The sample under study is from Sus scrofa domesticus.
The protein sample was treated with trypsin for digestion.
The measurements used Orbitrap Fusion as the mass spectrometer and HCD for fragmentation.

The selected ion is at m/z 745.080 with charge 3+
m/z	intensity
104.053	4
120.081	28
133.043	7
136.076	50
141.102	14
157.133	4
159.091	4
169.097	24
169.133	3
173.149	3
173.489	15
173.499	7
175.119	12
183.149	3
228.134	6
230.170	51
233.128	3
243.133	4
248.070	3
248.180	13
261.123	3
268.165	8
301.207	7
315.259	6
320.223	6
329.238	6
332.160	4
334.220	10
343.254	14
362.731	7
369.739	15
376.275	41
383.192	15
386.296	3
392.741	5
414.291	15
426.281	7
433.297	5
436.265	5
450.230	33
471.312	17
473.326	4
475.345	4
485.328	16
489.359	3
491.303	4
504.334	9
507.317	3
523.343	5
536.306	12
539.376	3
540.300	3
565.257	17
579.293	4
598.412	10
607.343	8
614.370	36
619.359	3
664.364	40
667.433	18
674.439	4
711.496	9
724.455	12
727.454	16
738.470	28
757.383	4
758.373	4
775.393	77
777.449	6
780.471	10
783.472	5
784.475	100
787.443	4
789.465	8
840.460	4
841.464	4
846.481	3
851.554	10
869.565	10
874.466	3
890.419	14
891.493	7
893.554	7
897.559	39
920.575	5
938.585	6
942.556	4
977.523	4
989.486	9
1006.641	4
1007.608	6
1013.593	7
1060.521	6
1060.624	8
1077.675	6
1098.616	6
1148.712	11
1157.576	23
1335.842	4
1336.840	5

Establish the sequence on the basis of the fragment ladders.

For the precursor at m/z 745.080 in charge state 3+, the neutral mass is 2232.218 Da.

The y series is read from the C-terminus and starts from water plus a proton (19.018):
y1 376.275: +357.257 = K(+229.16)
y2 536.306: +160.031 = C(+57.02)
y3 607.343: +71.037 = A
y4 664.364: +57.021 = G
y5 777.449: +113.085 = L/I
y6 891.493: +114.044 = N
Whole peptide (MH+) minus the last y ion: 1341.73 = a gap that this step does not resolve

From the N-terminus, the b series, with one proton (1.007) as its origin:
b1 343.254: +342.247 = L/I with the terminal +229.16
b2 471.312: +128.058 = Q
b4 667.433: +196.121 = a gap, perhaps P + V
b5 738.470: +71.037 = A
b6 851.554: +113.084 = L/I
b7 938.585: +87.031 = S
b8 1098.616: +160.031 = C(+57.02)

Between the cleavages of b 1098.616 and y 891.493, by the precursor mass: 244.12 = a gap, perhaps F + P, or L/I + M

Combined: [TMT6plex]-LQ(196.121 Da)ALSC[Carbamidomethyl](244.12 Da)NLGAC[Carbamidomethyl]K[TMT6plex]. These steps give only the mass of each gap. Any L could be I.

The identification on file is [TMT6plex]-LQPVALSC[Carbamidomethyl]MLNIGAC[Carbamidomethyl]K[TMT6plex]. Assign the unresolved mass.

Gap 196.121 -> PV (196.121)
Gap 244.12 -> ML (244.125)
Total: 2232.220 Da calculated, 2232.218 Da from the precursor.

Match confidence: very high, 99%
Peaks accounted for: imm. M at 104.053, imm. C(cam) at 133.043, intact tag at 230.170, internal PVA at 268.165, a1 at 315.259, b1 at 343.254, y1 at 376.275, b2 at 471.312, y2 at 536.306, y3 at 607.343, y4 at 664.364, b4 at 667.433, b5 at 738.470, y12-NH3(2+) at 775.393, y5 at 777.449, b6 at 851.554, y6-NH3 at 874.466, y6 at 891.493, b7-H2O at 920.575, b7 at 938.585, b8 at 1098.616
Probable second peptide in the scan: [TMT6plex]-LAALLPLGPGALR/2 at m/z 745.98, with y1 at 175.119, b2 at 414.291, b3 at 485.328, b4 at 598.412, b5 at 711.496, y8 at 780.471, y9 at 893.554, y10 at 1006.641, y11 at 1077.675, y12 at 1148.712